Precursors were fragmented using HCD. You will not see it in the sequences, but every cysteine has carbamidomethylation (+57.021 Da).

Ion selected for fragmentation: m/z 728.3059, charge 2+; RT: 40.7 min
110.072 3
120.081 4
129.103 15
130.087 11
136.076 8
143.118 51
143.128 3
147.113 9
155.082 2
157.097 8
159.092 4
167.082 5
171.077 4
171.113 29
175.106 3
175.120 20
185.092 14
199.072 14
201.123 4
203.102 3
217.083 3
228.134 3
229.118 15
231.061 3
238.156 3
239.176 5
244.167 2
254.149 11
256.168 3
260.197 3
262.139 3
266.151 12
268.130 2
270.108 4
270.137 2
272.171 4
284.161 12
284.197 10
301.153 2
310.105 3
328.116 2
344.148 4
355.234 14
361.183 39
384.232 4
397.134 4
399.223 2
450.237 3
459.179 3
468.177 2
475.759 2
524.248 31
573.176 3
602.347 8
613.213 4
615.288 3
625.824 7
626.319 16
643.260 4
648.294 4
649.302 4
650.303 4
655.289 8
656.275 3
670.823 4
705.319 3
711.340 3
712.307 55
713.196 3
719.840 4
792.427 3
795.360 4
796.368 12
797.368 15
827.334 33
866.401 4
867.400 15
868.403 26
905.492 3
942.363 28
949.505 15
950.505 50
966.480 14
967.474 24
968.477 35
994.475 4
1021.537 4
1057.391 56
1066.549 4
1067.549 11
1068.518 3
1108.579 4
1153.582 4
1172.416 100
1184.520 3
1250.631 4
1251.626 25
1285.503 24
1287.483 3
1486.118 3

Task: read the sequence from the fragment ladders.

In neutral form, the 2+ precursor at m/z 728.3059 has a mass of 1454.597 Da.

y ladder as read from the C-terminus, with water plus a proton (19.018) as the base:
y1 175.120: +156.102 = R
y 361.183: +186.063 = a mass that would fit W, or A + D, or E + G
y 524.248: +163.065 = Y
y 655.289: +131.041 = M
y 712.307: +57.018 = G
y 827.334: +115.027 = D
y 942.363: +115.029 = D
y 1057.391: +115.028 = D
y 1172.416: +115.025 = D
y 1285.503: +113.087 = L/I
MH+ minus the last y ion: 170.10 = a mass that would fit A + V, or G + L/I

b ladder, starting at 1.007 for a proton, read from the N-terminus:
b2 171.113: +170.106 = a mass that would fit A + V, or G + L/I
b3 284.197: +113.084 = L/I
b4 399.223: +115.026 = D

Together the steps give [gap 170.106]LDDDDGMY[gap 186.063]R, with each open stretch written as its mass. L = Leu or Ile.

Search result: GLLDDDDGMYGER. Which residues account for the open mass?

The gap of 170.106 is GL, calculated 170.106.
The gap of 186.063 is GE, calculated 186.064.
Whole peptide: calculated 1454.598 Da, measured 1454.597.

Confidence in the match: confident, 99%
Fragment ions: 136.08 [Imm-Y], 143.12 [a2], 171.11 [b2], 175.12 [y1], 201.12 [internal LD-CO], 229.12 [internal LD], 231.06 [internal DD], 284.20 [b3], 344.15 [internal LDD], 361.18 [y3], 399.22 [b4], 524.25 [y4], 643.26 [y11++], 655.29 [y5], 712.31 [y6], 827.33 [y7], 942.36 [y8], 1057.39 [y9], 1172.42 [y10], 1285.50 [y11]